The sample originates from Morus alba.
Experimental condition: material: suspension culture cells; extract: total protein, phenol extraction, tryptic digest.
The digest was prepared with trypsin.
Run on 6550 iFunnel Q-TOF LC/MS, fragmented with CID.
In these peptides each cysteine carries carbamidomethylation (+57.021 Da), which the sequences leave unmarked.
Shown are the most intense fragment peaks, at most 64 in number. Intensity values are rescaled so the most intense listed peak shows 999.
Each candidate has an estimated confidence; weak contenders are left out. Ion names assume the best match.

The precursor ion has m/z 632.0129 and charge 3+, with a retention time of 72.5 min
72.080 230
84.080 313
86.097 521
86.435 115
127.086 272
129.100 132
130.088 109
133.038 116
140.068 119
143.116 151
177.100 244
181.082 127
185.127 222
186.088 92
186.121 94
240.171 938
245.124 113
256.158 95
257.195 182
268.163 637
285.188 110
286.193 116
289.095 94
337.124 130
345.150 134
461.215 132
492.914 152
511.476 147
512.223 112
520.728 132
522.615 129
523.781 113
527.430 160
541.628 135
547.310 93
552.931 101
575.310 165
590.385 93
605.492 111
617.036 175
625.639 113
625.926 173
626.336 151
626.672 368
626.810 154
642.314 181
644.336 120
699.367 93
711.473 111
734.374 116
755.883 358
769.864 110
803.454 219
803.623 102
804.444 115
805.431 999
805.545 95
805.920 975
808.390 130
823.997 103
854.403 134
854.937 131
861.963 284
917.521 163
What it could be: unknown
Precursor neutral mass: 1893.017 Da